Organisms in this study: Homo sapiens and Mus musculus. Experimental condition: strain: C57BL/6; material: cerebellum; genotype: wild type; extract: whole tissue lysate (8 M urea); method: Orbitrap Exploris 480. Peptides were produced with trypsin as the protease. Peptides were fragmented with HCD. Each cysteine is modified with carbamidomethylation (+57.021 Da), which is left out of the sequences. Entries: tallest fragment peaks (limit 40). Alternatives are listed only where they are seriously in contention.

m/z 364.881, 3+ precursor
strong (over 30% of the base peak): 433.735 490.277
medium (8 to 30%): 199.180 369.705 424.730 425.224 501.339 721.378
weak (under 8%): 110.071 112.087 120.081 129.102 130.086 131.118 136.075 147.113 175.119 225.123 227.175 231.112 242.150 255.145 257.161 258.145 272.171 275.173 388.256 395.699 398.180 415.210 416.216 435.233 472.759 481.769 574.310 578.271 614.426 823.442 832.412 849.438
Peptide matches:
  LLQFRYPR: 0.99
PTMs: none
Explained intensity: 78%
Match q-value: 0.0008
Species: Mus musculus
Identified fragments: 112.087 imm(R-NH3); 120.081 imm(F); 136.075 imm(Y); 175.119 y1; 199.180 a2; 227.175 b2; 242.150 internal LQ; 255.145 y2-NH3; 272.171 y2; 369.705 y5 2+; 425.224 y6-NH3 2+; 433.735 y6 2+; 435.233 y3; 490.277 y7 2+; 574.310 y4-NH3; 721.378 y5-NH3; 849.438 y6-NH3